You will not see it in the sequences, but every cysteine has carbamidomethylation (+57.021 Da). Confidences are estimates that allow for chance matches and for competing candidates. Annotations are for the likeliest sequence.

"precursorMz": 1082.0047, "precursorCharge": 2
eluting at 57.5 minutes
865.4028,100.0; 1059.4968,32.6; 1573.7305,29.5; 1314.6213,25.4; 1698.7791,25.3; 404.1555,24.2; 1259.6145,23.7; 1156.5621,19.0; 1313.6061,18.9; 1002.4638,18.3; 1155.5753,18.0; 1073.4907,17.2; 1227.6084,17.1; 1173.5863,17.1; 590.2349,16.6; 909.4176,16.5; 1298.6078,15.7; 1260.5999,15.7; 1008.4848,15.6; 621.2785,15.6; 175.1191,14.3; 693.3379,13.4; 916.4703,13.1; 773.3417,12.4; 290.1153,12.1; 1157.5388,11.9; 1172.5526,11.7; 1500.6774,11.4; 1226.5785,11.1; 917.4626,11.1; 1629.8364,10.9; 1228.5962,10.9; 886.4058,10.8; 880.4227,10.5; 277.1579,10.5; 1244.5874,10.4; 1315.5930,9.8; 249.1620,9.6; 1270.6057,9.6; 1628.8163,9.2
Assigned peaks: {"y1 +R": 175.12, "y6": 621.28, "y8 +PF": 865.40, "y9 +H": 1002.46, "y10 +G": 1059.50, "y11 +L": 1172.55, "y12 +S": 1259.61, "y16": 1573.73, "y17^2 +W": 880.42, "b2 +(+27.99)-FN": 290.12, "b3 +N": 404.16, "b4 +W": 590.23, "b12": 1298.61, "b17^2": 886.41, "a12": 1270.61, "precursor-17^2": 1073.49}
ID: (+27.99)-FNNWGGSLSLGHPFGATGCR
Probability correct: 85%
Lower-ranked matches: another sequence or form, 15%
Chemical formula: C95H135N29O28S; Theoretical neutral mass: 2161.9752 Da; Explained intensity: 51%; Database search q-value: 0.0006; From protein: Trifunctional enzyme subunit beta, mitochondrial (HADHB, P55084); Location: 417-436; Protein's organism: Homo sapiens; Neutral mass: 2161.995 Da

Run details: The origin of the sample is Homo sapiens. Proteolysis was carried out with trypsin. Spectra were acquired by HCD fragmentation; the instrument was Q Exactive HF.